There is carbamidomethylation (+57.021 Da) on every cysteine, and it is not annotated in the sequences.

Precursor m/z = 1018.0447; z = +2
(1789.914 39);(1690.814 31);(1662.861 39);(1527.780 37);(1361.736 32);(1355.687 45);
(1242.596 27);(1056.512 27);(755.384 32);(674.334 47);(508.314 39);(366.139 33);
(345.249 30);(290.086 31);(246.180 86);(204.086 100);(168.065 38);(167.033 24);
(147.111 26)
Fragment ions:
147.11	y_1
246.18	y_2
345.25	y_3
508.31	y_4
674.33	b_6
755.38	b_14-H2O²⁺
1056.51	b_10
1242.60	b_11
1355.69	b_12
1361.74	y_12
1527.78	b_14
1690.81	b_15
1789.91	b_16
Best candidate: AAFNNRPPSTWLTAYVVK 0.90
Mods: none
Molecular formula: C95H143N25O25
Theoretical neutral mass: 2034.0687 Da
Precursor mass error: +3.0 ppm
Matched intensity: 65%
Bonds covered: 8 of 17
Specificity: one end was not made by the enzyme
Residues whose order the peaks leave open: A1-R6, P7-T10, T13-A14

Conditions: Peptides were generated by digestion with trypsin. Instrument used: Q Exactive Plus.